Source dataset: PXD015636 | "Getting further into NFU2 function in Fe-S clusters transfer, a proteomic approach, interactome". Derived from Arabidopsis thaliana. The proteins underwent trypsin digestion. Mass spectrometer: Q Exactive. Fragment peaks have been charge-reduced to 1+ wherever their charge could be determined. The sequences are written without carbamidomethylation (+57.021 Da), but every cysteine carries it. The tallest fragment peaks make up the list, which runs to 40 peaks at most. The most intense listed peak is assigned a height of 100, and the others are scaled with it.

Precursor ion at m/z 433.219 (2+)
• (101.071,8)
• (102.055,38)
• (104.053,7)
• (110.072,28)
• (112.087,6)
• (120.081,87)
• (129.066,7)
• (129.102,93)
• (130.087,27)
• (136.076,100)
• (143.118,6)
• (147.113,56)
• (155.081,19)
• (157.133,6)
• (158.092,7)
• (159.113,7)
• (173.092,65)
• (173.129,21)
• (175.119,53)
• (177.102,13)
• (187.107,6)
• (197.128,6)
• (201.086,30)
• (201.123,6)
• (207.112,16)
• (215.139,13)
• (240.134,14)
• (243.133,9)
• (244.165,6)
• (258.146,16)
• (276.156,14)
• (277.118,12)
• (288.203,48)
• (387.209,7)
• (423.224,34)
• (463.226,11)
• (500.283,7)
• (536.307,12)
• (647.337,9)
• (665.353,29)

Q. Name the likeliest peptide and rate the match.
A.
- AEEIFEK, 99%

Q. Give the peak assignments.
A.
102.06 → imm. E
120.08 → imm. F
129.10 → y1-H2O
130.09 → y1-NH3
147.11 → y1
173.09 → a2
201.09 → b2
258.15 → y2-H2O
276.16 → y2
423.22 → y3
536.31 → y4
647.34 → y5-H2O
665.35 → y5

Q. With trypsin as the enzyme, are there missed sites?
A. Zero.

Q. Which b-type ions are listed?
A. b2.

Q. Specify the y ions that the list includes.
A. y1, y2, y3, y4 and y5.